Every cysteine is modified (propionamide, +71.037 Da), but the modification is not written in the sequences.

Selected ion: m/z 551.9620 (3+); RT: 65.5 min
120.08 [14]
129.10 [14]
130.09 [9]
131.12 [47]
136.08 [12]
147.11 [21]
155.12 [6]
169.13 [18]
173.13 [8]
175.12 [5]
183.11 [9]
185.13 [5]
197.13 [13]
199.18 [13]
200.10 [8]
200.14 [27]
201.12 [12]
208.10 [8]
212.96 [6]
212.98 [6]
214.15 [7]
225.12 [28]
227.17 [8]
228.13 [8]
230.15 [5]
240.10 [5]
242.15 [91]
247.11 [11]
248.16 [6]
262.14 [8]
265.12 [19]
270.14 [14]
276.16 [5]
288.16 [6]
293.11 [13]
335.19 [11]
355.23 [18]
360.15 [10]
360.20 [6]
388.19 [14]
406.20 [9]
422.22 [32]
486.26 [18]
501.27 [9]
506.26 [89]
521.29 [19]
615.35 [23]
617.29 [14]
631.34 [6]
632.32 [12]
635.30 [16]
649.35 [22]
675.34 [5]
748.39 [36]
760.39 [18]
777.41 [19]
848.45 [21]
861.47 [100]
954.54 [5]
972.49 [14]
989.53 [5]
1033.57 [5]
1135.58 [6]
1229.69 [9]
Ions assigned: 422.22 y(4)+; 649.35 y(6)+; 147.11 y(1)+; 848.45 y(8)+; 777.41 y(7)+; 521.29 y(5)+; 265.12 a(2)+; 760.39 y(7)-NH3+; 388.19 b(3)-H2O+; 129.10 y(1)-H2O+; 270.14 int(ISS-H2O); 293.11 b(2)+; 136.08 immonium Y; 632.32 y(6)-NH3+; 335.19 y(3)+; 406.20 b(3)+; 501.27 b(4)-H2O+; 130.09 y(1)-NH3+; 248.16 y(2)+; 631.34 y(6)-H2O+; 288.16 int(ISS); 675.34 b(6)-H2O+; 230.15 y(2)-H2O+
Best match: EYIISSLAQQVSSTK
How sure: very strong
Other possibilities: n/a
Calculated mass: 1652.8621 Da
Intensity explained: 30%
Backbone bonds with an ion: 10 of 14
Protein: Solute carrier family 17 member 3 (SLC17A3, A0AAF6DLE1)
Measured neutral mass: 1652.864 Da
Stretches of unproven order: E1-Y2, I4-L7
Likely interfering peptide: LQLLEPFDK (2+), giving 242.15 b(2)+; 262.14 y(2)+; 355.23 b(3)+; 506.26 y(4)+; 635.30 y(5)+; 748.39 y(6)+; 861.47 y(7)+; 989.53 y(8)+

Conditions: The specimen is from Bos taurus. For digestion, trypsin was used. These spectra were measured on Q Exactive HF.